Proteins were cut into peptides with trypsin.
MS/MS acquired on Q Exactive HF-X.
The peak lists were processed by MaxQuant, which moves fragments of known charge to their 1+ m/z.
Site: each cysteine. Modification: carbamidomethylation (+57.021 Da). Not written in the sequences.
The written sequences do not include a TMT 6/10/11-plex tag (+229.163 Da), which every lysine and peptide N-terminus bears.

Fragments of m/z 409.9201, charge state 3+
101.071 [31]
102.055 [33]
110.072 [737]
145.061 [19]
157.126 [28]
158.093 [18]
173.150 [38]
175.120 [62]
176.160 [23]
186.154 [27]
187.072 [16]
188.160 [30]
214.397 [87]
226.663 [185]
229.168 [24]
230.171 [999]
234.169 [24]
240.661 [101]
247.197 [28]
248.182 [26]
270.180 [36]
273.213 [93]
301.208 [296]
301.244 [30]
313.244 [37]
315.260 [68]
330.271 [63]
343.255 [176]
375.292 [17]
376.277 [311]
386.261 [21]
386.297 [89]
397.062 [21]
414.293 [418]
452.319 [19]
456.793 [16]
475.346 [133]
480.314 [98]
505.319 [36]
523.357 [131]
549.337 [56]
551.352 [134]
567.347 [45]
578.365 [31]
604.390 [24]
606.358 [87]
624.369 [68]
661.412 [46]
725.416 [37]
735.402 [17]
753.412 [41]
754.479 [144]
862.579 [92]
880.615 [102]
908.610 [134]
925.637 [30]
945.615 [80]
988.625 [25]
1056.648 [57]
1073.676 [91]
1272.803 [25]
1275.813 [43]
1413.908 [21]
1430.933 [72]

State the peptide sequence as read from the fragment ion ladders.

The 3+ precursor at m/z 409.9201 corresponds to a neutral mass of 1226.738 Da.

The y series goes from the C-terminus, and its starting value is water plus a proton (19.018):
y1 376.277: +357.259 = K(+229.16)
y2 475.346: +99.069 = V
y3 604.390: +129.044 = E
y4 661.412: +57.022 = G
Taking the last y ion from MH+ leaves 566.33 = an unresolved gap

b ladder (N-terminus first), start = proton (1.007):
b1 343.255: +342.248 = L/I with the terminal +229.16
b2 480.314: +137.059 = H
b3 567.347: +87.033 = S
b4 624.369: +57.022 = G
b5 753.412: +129.043 = E
Between the last b ion and the whole peptide (MH+ - H2O): 456.32 = possibly K(+229.16) + V

Peptide matched to the spectrum: LHSGEVK, computed mass 1226.739 Da. The ladders do not distinguish L from I.

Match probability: 99%
Ions assigned:
102.055 → Imm-E
110.072 → Imm-H
230.171 → tag ion
240.661 → b2^2+
315.260 → a1
343.255 → b1
376.277 → y1
452.319 → a2
475.346 → y2
480.314 → b2
549.337 → b3-18
567.347 → b3
604.390 → y3
606.358 → b4-18
624.369 → b4
661.412 → y4
725.416 → a5
735.402 → b5-18
753.412 → b5